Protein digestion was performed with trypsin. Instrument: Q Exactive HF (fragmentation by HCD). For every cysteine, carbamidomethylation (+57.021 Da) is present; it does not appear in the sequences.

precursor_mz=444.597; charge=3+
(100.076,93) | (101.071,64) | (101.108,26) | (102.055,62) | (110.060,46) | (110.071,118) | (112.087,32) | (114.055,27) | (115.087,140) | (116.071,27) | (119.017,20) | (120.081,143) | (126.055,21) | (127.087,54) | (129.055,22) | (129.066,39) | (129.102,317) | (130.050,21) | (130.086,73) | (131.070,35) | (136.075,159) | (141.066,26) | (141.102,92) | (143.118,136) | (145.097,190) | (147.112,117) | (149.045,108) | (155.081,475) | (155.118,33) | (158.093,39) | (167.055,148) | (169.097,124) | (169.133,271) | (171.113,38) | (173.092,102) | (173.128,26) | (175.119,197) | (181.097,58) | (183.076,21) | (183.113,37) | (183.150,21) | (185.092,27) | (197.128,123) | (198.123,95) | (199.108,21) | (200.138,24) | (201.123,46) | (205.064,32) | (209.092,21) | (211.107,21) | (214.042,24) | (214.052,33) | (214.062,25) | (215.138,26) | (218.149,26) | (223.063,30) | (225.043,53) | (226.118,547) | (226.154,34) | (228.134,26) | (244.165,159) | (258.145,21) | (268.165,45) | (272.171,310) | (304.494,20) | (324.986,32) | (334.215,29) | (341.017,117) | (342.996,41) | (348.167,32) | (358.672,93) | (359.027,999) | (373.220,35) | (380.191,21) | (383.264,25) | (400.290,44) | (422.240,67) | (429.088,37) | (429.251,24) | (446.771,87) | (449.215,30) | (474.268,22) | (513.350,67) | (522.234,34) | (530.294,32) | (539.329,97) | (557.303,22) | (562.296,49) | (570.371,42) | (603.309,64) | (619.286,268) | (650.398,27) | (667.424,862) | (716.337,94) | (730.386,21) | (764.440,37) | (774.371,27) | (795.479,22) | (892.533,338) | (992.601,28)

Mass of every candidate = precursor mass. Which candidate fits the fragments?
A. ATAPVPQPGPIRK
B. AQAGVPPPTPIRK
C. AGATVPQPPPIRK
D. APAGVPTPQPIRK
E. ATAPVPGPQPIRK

A, ATAPVPQPGPIRK.

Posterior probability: 99%
Fragment assignments: Imm-Q 101.07, Imm-K 101.11, Imm-R-17 112.09, y1-18 129.10, y1-17 130.09, a2 145.10, y1 147.11, b2-18 155.08, b2 173.09, y3-17^2 200.14, b3-18 226.12, internal APV 268.17, y6^2 334.22, internal PQPG 380.19, b5-18 422.24, y8^2 446.77, y4 513.35, y5 570.37, y6-17 650.40, y6 667.42, y7 795.48, y8 892.53